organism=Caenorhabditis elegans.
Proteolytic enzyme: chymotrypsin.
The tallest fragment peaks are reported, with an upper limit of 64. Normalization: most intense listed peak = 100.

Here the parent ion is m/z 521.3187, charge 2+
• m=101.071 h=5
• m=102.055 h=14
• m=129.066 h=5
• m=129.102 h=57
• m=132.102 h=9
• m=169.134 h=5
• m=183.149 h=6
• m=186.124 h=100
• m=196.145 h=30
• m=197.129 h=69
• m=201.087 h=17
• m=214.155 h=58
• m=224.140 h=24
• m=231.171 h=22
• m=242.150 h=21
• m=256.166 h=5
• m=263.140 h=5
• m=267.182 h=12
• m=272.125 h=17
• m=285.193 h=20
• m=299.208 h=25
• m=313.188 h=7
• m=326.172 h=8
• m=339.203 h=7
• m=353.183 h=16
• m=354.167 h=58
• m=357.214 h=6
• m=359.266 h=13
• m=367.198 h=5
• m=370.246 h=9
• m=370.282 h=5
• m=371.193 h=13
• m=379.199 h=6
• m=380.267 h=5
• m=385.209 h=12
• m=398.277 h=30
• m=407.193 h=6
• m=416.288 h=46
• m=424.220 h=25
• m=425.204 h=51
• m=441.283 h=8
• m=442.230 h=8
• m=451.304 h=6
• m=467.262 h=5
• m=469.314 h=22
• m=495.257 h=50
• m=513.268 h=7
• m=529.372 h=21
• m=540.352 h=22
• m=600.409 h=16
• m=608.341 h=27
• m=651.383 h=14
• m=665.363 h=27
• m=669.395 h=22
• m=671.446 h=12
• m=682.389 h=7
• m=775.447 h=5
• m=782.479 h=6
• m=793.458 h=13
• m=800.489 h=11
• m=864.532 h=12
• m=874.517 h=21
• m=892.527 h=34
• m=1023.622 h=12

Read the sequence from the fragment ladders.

Neutral mass 1040.623 Da (precursor m/z 521.3187, 2+).

y series | from C-terminus | start H2O + H+ (19.018):
y1 132.102: +113.084 = L/I
y2 231.171: +99.069 = V
y3 359.266: +128.095 = K
y4 416.288: +57.022 = G
y5 529.372: +113.084 = L/I
y6 600.409: +71.037 = A
y7 671.446: +71.037 = A
y8 800.489: +129.043 = E
MH+ minus the last y ion: 241.14 = possibly L/I + Q (order not shown)

b ladder from the N-terminus, baseline proton = 1.007:
b2 242.150: +241.143 = possibly L/I + Q (order not shown)
b3 371.193: +129.043 = E
b4 442.230: +71.037 = A
b5 513.268: +71.038 = A

These steps get as far as [241.143 Da]EAALGKVL, leaving the gaps open. L is written for L/I.

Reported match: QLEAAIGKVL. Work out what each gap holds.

Gap 241.143 -> QL (241.143)
Calculated mass 1040.623 Da; observed 1040.623 Da.

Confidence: 0.99
Peak labels: 186.124 is int. GK; 214.155 is a2; 354.167 is b3-NH3; 425.204 is b4-NH3; 495.257 is b5-H2O; 416.288 is y4; 892.527 is b9-H2O; 398.277 is y4-H2O; 608.341 is b6-H2O; 665.363 is b7-H2O; 424.220 is b4-H2O; 299.208 is int. IGK; 224.140 is b2-H2O; 231.171 is y2; 529.372 is y5; 242.150 is b2; 285.193 is int. GKV; 272.125 is int. EAA; 201.087 is int. EA; 353.183 is b3-H2O; 600.409 is y6; 102.055 is E immonium; 371.193 is b3; 793.458 is b8-H2O; 359.266 is y3; 671.446 is y7; 385.209 is int. LEAA; 800.489 is y8; 370.246 is int. AIGK; 132.102 is y1; 442.230 is b4; 513.268 is b5; 313.188 is int. AAIG; 782.479 is y8-H2O; 256.166 is int. AAI; 101.071 is a1